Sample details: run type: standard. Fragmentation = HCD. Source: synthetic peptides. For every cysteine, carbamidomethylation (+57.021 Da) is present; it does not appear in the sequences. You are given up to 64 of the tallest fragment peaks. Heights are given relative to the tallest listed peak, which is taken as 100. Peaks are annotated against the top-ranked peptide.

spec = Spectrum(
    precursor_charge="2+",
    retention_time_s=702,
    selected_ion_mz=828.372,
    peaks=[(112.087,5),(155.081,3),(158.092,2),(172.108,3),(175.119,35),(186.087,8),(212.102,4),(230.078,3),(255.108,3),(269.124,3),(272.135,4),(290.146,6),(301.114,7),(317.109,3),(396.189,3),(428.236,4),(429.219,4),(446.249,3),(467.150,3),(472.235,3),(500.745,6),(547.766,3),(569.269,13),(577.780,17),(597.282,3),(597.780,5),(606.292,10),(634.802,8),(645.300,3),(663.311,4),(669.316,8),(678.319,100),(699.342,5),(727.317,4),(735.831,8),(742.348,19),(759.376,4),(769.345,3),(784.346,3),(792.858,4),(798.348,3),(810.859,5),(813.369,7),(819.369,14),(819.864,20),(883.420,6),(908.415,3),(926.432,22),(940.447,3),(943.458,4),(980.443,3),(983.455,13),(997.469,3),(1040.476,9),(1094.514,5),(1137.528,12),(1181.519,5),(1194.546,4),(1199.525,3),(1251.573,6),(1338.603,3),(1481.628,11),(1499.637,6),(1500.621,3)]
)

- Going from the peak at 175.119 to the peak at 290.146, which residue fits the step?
  Gap of 115.027 observed, consistent with residue mass 115.027 for aspartate (D).

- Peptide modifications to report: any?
  No, nothing to report.

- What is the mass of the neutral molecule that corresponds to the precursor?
  Evaluating 2 × (m/z − 1.00728) gives 1654.729 Da.

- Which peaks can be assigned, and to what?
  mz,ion
175.119,y(1) +R
290.146,y(2) +D
446.249,y(3) +R
759.376,y(6) +PSE
943.458,y(8) +PS
472.235,y(8)^2
500.745,y(9)^2 +G
577.780,y(11)^2 +PG
606.292,y(12)^2 +G
634.802,y(13)^2 +G
678.319,y(14)^2 +S
735.831,y(15)^2 +D
792.858,y(16)^2 +N
186.087,b(2) +AN
301.114,b(3) +D
1481.628,b(16)
272.135,y(2)-18
428.236,y(3)-18
429.219,y(3)-17
645.300,y(5)-17
742.348,y(6)-17
926.432,y(8)-17
983.455,y(9)-17
1040.476,y(10)-17
1137.528,y(11)-17
569.269,y(11)-17^2
1194.546,y(12)-17
597.282,y(12)-18^2
597.780,y(12)-17^2
1251.573,y(13)-17
1338.603,y(14)-17
669.316,y(14)-18^2
727.317,y(15)-17^2
784.346,y(16)-17^2
158.092,a(2)
819.369,prec-18^2
819.864,prec-17^2
155.081,int(GP)
212.102,int(GGP)
230.078,int(ND)
269.124,int(GGPG)
317.109,int(NDS)
396.189,int(PGGPS)
112.087,immonium R-17

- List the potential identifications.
  ANDSGGPGGPSPSERDR
ID confidence: 0.99

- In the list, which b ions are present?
  b2, b3 and b16.

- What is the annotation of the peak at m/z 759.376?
  The peak at m/z 759.376 is assigned to y(6), which represents the last 6 residues (PSERDR), charge 1+.